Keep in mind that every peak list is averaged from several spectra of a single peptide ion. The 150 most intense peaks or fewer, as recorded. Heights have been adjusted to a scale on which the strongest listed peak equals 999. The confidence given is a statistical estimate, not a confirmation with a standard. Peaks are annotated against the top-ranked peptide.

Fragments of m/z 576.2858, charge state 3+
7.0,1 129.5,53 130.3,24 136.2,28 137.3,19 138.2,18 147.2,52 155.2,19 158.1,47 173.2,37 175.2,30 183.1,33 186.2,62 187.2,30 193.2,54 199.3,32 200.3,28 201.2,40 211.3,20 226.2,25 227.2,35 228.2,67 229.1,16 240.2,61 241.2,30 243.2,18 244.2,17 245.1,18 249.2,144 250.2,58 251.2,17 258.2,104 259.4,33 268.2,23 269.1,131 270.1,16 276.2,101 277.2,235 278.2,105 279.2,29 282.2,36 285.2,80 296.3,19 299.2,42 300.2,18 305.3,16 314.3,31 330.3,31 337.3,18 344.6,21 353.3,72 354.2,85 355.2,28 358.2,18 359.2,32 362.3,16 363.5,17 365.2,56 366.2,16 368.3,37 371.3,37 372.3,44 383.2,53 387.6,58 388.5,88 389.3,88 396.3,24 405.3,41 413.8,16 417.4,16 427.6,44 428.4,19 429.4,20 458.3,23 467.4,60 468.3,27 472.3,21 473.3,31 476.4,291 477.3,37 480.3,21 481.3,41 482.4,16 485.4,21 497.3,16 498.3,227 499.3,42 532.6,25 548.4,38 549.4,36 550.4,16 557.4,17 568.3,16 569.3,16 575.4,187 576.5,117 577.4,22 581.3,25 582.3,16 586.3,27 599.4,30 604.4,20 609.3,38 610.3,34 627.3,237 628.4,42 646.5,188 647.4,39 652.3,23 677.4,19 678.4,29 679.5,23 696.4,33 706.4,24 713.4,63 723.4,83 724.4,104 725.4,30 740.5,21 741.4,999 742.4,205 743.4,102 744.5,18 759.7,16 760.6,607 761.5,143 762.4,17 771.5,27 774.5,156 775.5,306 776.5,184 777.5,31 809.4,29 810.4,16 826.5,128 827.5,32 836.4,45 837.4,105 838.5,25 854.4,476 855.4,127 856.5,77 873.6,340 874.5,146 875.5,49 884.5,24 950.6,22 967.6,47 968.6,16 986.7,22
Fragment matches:
147.2: y1+
276.2: y2+
389.3: y3+
476.4: y4+
646.5: y6+
760.6: y7+
873.6: y8+
986.7: y9+
269.1: b2+
383.2: b3+
498.3: b4+
627.3: b5+
741.4: b6+
854.4: b7+
967.6: b8+
258.2: y2-H2O+
458.3: y4-H2O+
365.2: b3-H2O+
480.3: b4-H2O+
609.3: b5-H2O+
723.4: b6-H2O+
724.4: b6-NH3+
837.4: b7-NH3+
366.2: b3-H2O+ isotope
477.3: y4+ isotope
499.3: b4+ isotope
647.4: y6+ isotope
725.4: b6-NH3+ isotope
742.4: b6+ isotope
761.5: y7+ isotope
838.5: b7-NH3+ isotope
855.4: b7+ isotope
874.5: y8+ isotope
968.6: b8+ isotope
Best match: HMNDENILNAVSIEK
Posterior probability: 99%
Other candidates: none found
PTMs: none; Chemical formula: C72H119N21O26S; Matched intensity: 51%; Cleavages seen: 12 of 14; Order not fixed by the main ion series: H1-M2, A10-V11

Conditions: Source species: Zea mays. Note that fragmentation was by HCD. MS2 resolution: low (0.5 m/z tolerance).